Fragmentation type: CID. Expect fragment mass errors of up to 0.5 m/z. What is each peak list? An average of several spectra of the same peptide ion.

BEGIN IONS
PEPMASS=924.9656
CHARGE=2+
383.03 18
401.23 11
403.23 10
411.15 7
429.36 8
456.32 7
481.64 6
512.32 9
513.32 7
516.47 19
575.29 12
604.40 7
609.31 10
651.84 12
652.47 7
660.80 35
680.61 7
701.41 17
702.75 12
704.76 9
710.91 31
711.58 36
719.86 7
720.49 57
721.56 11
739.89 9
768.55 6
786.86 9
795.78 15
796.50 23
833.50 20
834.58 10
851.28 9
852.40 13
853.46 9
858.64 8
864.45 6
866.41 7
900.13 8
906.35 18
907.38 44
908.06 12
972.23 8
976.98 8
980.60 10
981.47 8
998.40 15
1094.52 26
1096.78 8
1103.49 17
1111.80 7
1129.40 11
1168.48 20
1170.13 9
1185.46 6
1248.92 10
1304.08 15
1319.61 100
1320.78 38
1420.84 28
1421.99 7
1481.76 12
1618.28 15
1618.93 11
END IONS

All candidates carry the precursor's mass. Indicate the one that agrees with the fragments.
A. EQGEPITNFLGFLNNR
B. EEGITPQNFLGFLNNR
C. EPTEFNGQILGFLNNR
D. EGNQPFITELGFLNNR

Option B: EEGITPQNFLGFLNNR. Looking at matched b and y ions, we get 8 for A, 13 for B, 6 for C and 10 for D.

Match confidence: almost certain, 99%
Matched peaks: {"401.23": "a4", "403.23": "y3", "411.15": "b4-18", "429.36": "b4", "512.32": "b5-18", "516.47": "y4", "609.31": "b6-18", "660.80": "y11^2", "710.91": "y12^2", "720.49": "y6", "721.56": "y6 iso1", "833.50": "y7", "834.58": "y7 iso1", "852.40": "b8-17", "853.46": "b8-17 iso1", "980.60": "y8", "981.47": "y8 iso1", "998.40": "b9-18", "1094.52": "y9", "1111.80": "b10-18", "1129.40": "b10", "1168.48": "b11-18", "1319.61": "y11", "1320.78": "y11 iso1", "1420.84": "y12", "1421.99": "y12 iso1"}